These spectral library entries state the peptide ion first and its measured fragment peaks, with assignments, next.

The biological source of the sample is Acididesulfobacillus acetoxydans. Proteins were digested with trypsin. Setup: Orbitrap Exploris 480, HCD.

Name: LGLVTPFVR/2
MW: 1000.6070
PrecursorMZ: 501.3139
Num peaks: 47
102.055 30
110.072 28
120.082 37 imm. F
129.103 83
130.086 16
136.076 62
143.119 25 a2
147.114 25
157.135 59
168.396 14
169.099 15
171.114 27 b2
173.130 17
175.120 78 y1
185.166 32
201.125 29
213.164 22
245.130 14
255.145 19
256.149 25
259.663 16 y4^2
266.163 18
270.186 20
272.141 14
272.173 815
273.176 999
284.199 42 b3
468.298 23
472.295 15
511.287 21
518.312 85 y4
543.286 14
577.327 14
577.831 17
583.299 15
588.373 16
602.859 16
606.316 15
617.322 17
619.360 146 y5
658.878 15
659.371 23
703.397 14
718.433 92 y6
831.512 17 y7
888.534 92 y8
937.536 17
Confidence: near certain, 99%

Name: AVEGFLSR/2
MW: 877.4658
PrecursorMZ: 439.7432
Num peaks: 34
102.056 49 imm. E
104.055 24
110.072 61
120.081 229 imm. F
126.008 30
129.103 102
136.077 212
143.119 763 a2
165.104 54
171.113 262 b2
175.121 104 y1
193.098 71
201.125 69 LS internal
229.118 32 VE internal
249.160 58
262.154 113 y2
276.136 105
375.239 90 y3
423.941 46
489.280 33
511.882 27
512.226 32
522.305 84 y4
525.301 44
526.556 54
532.231 39
532.561 30
532.894 30
533.232 55
579.327 475 y5
603.354 75
646.372 39
690.357 100 y6-18
708.371 999 y6
Confidence: near certain, 99%